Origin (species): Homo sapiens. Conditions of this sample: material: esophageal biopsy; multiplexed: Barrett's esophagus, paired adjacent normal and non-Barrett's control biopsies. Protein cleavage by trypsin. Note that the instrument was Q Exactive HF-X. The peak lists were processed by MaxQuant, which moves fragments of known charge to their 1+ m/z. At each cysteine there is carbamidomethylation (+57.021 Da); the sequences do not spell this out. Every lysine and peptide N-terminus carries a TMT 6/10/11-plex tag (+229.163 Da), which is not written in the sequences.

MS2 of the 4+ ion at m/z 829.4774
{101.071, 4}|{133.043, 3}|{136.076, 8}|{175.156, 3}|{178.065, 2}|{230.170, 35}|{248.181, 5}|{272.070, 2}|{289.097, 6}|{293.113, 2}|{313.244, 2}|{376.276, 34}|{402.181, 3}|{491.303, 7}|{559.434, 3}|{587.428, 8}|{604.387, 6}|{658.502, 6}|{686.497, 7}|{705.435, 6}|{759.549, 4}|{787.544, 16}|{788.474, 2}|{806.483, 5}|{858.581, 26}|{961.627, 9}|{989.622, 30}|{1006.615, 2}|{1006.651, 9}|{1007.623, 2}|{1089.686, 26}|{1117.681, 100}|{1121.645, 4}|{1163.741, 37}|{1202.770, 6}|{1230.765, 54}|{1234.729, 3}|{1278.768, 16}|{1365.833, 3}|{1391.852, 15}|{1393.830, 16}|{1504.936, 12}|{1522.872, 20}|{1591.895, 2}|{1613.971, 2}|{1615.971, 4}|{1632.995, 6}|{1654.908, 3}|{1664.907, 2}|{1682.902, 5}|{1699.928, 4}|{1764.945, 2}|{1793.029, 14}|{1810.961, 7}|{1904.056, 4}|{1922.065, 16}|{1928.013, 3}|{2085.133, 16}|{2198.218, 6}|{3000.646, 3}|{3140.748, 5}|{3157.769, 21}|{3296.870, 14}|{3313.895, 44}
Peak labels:
m/z 376.28: y1
m/z 491.30: y2
m/z 604.39: y3
m/z 705.44: y4
m/z 806.48: y5
m/z 1163.74: y6
m/z 1278.77: y7
m/z 1391.85: y8
m/z 1504.94: y9
m/z 1633.00: y10
m/z 1793.03: y11
m/z 1922.07: y12
m/z 2085.13: y13
m/z 2198.22: y14
m/z 587.43: b1
m/z 686.50: b2
m/z 787.54: b3
m/z 858.58: b4
m/z 989.62: b5
m/z 1117.68: b6
m/z 1230.77: b7
m/z 1393.83: b8
m/z 1522.87: b9
m/z 1682.90: b10
m/z 1810.96: b11
m/z 788.47: y5-18
m/z 1615.97: y10-17
m/z 1904.06: y12-18
m/z 559.43: a1
m/z 658.50: a2
m/z 759.55: a3
m/z 961.63: a5
m/z 1089.69: a6
m/z 1202.77: a7
m/z 1365.83: a8
m/z 1654.91: a10
m/z 289.10: int CQ
m/z 293.11: int YE
m/z 402.18: int CQL
m/z 101.07: imm. Q
m/z 133.04: imm. C(cam)
m/z 136.08: imm. Y
m/z 230.17: intact tag
Proposed peptide: KVTAMQLYECQLIDKTTLDK, almost certain
Modified residues: only the fixed ones
Monoisotopic mass: 3313.8801 Da
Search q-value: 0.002
Protein match: Desmoplakin (DSP, P15924)
Position in protein: 1974-1993
Protein's organism: Homo sapiens